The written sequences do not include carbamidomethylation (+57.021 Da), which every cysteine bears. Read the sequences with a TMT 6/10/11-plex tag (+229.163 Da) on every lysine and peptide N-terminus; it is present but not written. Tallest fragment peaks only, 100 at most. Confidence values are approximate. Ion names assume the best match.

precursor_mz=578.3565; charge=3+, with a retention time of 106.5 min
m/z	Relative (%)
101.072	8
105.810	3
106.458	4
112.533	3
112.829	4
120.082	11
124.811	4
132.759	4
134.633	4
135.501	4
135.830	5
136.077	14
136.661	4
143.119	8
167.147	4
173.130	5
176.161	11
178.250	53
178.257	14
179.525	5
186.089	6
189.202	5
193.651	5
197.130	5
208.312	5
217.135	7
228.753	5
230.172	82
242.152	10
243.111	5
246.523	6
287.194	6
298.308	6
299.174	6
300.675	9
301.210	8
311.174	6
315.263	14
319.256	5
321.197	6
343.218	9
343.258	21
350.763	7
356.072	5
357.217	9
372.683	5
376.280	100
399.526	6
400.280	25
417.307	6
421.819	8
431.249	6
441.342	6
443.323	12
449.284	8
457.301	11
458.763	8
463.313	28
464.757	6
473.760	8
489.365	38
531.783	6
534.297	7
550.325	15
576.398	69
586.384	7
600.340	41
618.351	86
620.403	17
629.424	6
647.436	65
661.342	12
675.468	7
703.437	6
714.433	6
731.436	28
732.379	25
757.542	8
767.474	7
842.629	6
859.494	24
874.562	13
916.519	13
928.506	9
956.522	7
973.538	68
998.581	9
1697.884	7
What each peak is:
101.072 → Imm-Q
186.089 → internal QG
230.172 → whole tag
242.152 → internal LQ
243.111 → internal QGG
299.174 → internal LQG
315.263 → a1
343.258 → b1
376.280 → y1
400.280 → b2
489.365 → y2
576.398 → y3
600.340 → b3-H2O
618.351 → b3
629.424 → y4-H2O
647.436 → y4
703.437 → a4
731.436 → b4
859.494 → b5
874.562 → y7
916.519 → b6
956.522 → b7-NH3
973.538 → b7
Interpretation: LGW[+31.9898]LQGGIASLK, 90%
PTMs: dioxidation on W3
Formula: C74[13C]8H135N17[15N]2O21
Source protein: 60 kDa chaperonin (Dhaf_0740, B8FW18)
Position in protein: 367-378
Protein's organism: Desulfitobacterium hafniense

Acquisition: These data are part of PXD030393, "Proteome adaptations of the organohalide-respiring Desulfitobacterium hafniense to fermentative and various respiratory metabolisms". Sample species: Desulfitobacterium hafniense DCB-2. Recorded for this sample: strain: DCB-2; material: cells; extract: OFF-Gel peptide fraction; fraction: 12. Peptides were generated by digestion with trypsin. Precursors were fragmented using HCD; instrument: Orbitrap Fusion Lumos.